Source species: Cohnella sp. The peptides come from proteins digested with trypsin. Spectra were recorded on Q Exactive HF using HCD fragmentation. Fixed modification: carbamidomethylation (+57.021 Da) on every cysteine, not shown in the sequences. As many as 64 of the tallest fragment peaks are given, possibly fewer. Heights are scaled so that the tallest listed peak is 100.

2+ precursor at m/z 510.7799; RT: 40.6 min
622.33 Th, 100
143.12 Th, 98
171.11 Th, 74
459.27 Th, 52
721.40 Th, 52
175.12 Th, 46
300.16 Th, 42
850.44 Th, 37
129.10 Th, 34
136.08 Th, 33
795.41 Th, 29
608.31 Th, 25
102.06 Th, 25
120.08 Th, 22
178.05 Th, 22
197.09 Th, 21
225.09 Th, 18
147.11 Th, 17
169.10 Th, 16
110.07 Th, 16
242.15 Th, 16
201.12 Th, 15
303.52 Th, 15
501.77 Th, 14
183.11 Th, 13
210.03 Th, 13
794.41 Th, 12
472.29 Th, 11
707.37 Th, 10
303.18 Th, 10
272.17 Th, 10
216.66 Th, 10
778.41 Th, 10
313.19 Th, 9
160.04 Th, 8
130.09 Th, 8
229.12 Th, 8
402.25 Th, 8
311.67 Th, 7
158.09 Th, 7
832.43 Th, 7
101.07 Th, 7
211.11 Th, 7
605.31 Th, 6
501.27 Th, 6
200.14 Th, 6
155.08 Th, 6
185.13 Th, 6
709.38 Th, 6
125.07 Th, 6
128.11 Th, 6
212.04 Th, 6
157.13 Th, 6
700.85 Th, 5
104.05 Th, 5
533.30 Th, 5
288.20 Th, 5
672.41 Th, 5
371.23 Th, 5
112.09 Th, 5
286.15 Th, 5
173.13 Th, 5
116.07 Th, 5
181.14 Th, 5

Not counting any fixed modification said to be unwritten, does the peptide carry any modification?
None.

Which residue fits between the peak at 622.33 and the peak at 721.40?
gap=99.07; residue=valine (V); residue mass=99.07

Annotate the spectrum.
* 175.12 = y1
* 303.18 = y2
* 402.25 = y3
* 459.27 = y4
* 622.33 = y5
* 311.67 = y5^2+
* 721.40 = y6
* 850.44 = y7
* 171.11 = b2
* 300.16 = b3
* 158.09 = y1-17
* 286.15 = y2-17
* 605.31 = y5-17
* 832.43 = y7-18
* 143.12 = a2
* 201.12 = internal-EV-28
* 211.11 = internal-EV-18
* 229.12 = internal-EV
* 101.07 = imm Q
* 102.06 = imm E
* 112.09 = imm R-17
* 136.08 = imm Y

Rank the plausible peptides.
GLEVYGVQR (prob. 99%)

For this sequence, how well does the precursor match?
m/z (calc) = 510.7773; error = +5.1 ppm.